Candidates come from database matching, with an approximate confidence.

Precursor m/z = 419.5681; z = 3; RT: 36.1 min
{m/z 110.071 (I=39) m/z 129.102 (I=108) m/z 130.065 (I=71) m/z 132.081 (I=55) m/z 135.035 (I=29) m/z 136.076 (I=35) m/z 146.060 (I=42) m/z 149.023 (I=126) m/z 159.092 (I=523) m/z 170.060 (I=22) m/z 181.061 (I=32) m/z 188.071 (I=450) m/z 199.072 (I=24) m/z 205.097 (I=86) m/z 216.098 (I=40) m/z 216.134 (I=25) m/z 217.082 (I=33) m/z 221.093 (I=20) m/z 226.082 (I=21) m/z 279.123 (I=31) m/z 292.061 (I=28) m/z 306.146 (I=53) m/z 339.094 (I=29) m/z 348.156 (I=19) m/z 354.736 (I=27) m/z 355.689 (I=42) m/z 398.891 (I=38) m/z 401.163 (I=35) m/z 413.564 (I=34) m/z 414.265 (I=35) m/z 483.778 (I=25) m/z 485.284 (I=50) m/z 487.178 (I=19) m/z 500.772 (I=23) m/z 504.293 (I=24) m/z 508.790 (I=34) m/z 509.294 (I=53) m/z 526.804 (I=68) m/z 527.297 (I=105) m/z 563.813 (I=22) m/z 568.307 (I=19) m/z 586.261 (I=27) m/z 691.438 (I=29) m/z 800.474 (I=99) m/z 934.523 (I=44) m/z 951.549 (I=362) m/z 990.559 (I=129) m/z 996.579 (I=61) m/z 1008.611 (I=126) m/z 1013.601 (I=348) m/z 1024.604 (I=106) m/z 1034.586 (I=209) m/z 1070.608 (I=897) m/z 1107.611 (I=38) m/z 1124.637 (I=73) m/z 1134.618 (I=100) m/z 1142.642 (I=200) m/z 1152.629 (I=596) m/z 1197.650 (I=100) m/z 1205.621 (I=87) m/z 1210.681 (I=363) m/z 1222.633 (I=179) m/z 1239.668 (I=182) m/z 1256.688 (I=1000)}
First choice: NEGRPRIKTW
Conf.: 99%
Mods: none; Elemental formula: C55H89N19O15; Calculated monoisotopic mass: 1255.6786 Da; Mass error: +3.1 ppm; Bonds covered: 6 of 9; From protein: Protein mono-ADP-ribosyltransferase PARP14 (PARP14, Q460N5); Organism: Homo sapiens; Stretches of unproven order: G3-R4, P5-R6, I7-K8
Peak assignments: 205.097: y1, 306.146: y2, 800.474: y6, 1013.601: y8, 1142.642: y9, 355.689: b6(2+), 951.549: b8, 526.804: b9(2+), 996.579: y8-NH3, 1124.637: y9-H2O, 226.082: b2-H2O, 934.523: b8-NH3, 1034.586: b9-H2O, 216.098: a2, 413.564: parent-H2O(3+), 1256.688: parent, 159.092: Imm-W

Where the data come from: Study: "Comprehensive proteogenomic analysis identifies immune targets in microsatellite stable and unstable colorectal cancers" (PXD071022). Species of origin: Homo sapiens. Sample conditions: material: primary tumor tissue (colon); clinical group: colorectal signet ring cell carcinoma; extract: HLA class I peptides (W6/32 immunoprecipitation). These peptides were analyzed without prior protease digestion. What were the spectra measured on? Orbitrap Ascend.